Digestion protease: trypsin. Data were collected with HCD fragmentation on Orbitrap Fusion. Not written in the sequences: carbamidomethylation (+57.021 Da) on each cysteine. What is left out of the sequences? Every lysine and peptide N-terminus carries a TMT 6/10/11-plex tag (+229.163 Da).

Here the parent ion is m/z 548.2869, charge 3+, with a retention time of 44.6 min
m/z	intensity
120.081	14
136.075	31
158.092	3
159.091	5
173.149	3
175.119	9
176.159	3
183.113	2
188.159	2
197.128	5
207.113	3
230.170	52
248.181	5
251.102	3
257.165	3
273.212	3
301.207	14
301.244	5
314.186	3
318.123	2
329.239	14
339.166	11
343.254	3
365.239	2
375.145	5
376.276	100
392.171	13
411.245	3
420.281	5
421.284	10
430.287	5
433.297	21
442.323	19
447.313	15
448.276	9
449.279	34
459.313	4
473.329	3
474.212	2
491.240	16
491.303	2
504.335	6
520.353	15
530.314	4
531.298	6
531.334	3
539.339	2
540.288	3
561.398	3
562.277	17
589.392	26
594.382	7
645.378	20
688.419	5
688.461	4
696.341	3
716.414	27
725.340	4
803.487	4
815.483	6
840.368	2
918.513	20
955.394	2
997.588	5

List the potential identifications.
VIFVDDYAVGCR 99%

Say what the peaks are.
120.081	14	F immonium
136.075	31	Y immonium
158.092	3	y1-NH3
159.091	5	n/a
173.149	3	n/a
175.119	9	y1
176.159	3	n/a
183.113	2	n/a
188.159	2	n/a
197.128	5	n/a
207.113	3	n/a
230.170	52	whole tag
248.181	5	n/a
251.102	3	n/a
257.165	3	n/a
273.212	3	n/a
301.207	14	n/a
301.244	5	a1
314.186	3	n/a
318.123	2	y2-NH3
329.239	14	b1
339.166	11	n/a
343.254	3	n/a
365.239	2	n/a
375.145	5	y3-NH3
376.276	100	n/a
392.171	13	y3
411.245	3	n/a
420.281	5	n/a
421.284	10	n/a
430.287	5	n/a
433.297	21	n/a
442.323	19	b2
447.313	15	n/a
448.276	9	n/a
449.279	34	n/a
459.313	4	n/a
473.329	3	n/a
474.212	2	y4-NH3
491.240	16	y4
491.303	2	n/a
504.335	6	n/a
520.353	15	n/a
530.314	4	n/a
531.298	6	n/a
531.334	3	n/a
539.339	2	n/a
540.288	3	n/a
561.398	3	a3
562.277	17	y5
589.392	26	b3
594.382	7	n/a
645.378	20	n/a
688.419	5	n/a
688.461	4	b4
696.341	3	n/a
716.414	27	n/a
725.340	4	y6
803.487	4	b5
815.483	6	n/a
840.368	2	y7
918.513	20	b6
955.394	2	y8
997.588	5	n/a

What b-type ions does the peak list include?
b1, b2, b3, b4, b5 and b6.

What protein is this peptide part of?
Dual E2 ubiquitin-conjugating enzyme/E3 ubiquitin-protein ligase BIRC6 (Birc6, A0A0G2JZ53), residues 186 to 197.